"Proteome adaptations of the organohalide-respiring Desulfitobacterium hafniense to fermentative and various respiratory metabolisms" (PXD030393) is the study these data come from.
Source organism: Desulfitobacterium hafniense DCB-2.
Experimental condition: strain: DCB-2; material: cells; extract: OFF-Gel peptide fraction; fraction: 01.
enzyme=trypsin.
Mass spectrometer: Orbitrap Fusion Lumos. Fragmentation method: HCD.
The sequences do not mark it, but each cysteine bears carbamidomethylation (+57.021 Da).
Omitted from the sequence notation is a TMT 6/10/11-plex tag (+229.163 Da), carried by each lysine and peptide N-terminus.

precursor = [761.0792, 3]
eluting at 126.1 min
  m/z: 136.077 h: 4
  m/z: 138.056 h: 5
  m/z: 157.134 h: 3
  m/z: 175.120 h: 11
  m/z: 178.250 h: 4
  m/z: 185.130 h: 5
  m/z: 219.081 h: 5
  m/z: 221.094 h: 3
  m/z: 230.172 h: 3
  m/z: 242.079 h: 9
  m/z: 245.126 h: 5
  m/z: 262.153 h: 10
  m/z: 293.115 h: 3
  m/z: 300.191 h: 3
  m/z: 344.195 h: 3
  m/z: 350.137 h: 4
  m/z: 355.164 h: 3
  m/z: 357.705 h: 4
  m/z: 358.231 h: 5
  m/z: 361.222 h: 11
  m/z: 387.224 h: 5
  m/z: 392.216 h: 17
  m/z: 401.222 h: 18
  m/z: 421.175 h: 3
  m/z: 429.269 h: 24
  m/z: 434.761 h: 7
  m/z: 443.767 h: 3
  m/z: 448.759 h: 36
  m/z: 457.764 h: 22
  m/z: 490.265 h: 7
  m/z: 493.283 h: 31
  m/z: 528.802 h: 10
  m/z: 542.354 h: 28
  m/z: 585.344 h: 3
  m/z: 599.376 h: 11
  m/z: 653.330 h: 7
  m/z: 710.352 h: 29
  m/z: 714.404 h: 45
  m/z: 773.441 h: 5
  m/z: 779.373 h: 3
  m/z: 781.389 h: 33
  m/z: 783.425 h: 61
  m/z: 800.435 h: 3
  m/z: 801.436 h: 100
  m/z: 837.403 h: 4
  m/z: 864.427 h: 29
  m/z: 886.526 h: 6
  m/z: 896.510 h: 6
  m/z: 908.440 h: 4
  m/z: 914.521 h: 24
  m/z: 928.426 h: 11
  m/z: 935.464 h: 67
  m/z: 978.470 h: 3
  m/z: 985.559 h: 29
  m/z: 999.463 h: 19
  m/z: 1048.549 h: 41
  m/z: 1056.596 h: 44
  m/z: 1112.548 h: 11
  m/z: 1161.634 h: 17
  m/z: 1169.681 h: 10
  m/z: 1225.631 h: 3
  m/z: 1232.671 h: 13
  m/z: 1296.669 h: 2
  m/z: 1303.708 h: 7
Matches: {"GAALGDSLAALLAM[Oxidation]AGYEVSR": 0.99}
Modified residues: oxidation on M14
Monoisotopic mass: 2280.1987 Da
Precursor mass error: +7.5 ppm
Intensity explained: 79%
Backbone bonds with an ion: 19 of 20
Precursor neutral mass: 2280.216 Da
Labelled peaks:
* 136.077 = imm. Y
* 157.134 = internal-AL-CO
* 175.120 = y1+
* 185.130 = internal-AL
* 219.081 = internal-AM[Oxidation]
* 221.094 = internal-GY
* 230.172 = tag ion
* 245.126 = y2-NH3+
* 262.153 = y2+
* 293.115 = internal-YE
* 344.195 = y3-NH3+
* 350.137 = internal-GYE
* 358.231 = b2+
* 361.222 = y3+
* 421.175 = internal-AGYE
* 429.269 = b3+
* 490.265 = y4+
* 542.354 = b4+
* 599.376 = b5+
* 653.330 = y5+
* 710.352 = y6+
* 714.404 = b6+
* 773.441 = a7+
* 781.389 = y7+
* 783.425 = b7-H2O+
* 801.436 = b7+
* 864.427 = y8-CH4SO+
* 886.526 = a8+
* 896.510 = b8-H2O+
* 914.521 = b8+
* 928.426 = y8+
* 935.464 = y9-CH4SO+
* 985.559 = b9+
* 999.463 = y9+
* 1048.549 = y10-CH4SO+
* 1056.596 = b10+
* 1112.548 = y10+
* 1161.634 = y11-CH4SO+
* 1169.681 = b11+
* 1225.631 = y11+
* 1232.671 = y12-CH4SO+
* 1296.669 = y12+
* 1303.708 = y13-CH4SO+